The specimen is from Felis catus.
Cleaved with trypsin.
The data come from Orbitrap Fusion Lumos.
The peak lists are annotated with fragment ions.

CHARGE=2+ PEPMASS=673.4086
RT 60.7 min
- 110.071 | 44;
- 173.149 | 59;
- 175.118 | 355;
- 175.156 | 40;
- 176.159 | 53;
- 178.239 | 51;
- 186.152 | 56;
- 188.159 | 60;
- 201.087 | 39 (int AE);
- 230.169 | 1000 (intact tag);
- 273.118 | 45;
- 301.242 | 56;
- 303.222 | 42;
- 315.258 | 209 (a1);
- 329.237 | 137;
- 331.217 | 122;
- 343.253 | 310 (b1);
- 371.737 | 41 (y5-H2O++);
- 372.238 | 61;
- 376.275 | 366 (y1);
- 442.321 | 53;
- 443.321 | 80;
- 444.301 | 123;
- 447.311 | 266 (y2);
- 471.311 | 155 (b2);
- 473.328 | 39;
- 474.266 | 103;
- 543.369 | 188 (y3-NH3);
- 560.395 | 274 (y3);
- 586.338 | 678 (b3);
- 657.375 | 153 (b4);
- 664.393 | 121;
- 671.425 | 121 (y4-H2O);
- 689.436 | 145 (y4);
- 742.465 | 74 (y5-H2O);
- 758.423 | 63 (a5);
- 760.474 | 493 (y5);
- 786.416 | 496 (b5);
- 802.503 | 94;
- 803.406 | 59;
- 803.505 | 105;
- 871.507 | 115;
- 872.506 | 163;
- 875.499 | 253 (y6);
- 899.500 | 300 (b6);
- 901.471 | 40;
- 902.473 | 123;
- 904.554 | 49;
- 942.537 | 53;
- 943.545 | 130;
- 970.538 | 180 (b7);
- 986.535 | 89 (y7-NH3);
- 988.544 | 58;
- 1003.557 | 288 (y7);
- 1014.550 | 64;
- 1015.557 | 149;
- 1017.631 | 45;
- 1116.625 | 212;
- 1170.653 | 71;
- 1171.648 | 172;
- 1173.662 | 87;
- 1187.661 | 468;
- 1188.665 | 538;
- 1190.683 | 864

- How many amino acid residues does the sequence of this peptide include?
  Residue count: 8.

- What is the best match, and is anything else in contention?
  (tmt)-LQDAEIAK(tmt)
Chance of being right: 0.99
Looks chimeric with: (tmt)-TLVQAEALDR [z=2] - y1 175.118, b2 444.301, y4 474.266, b6 871.507, y8 901.471, b7 942.537, y9 1014.550, b9 1170.653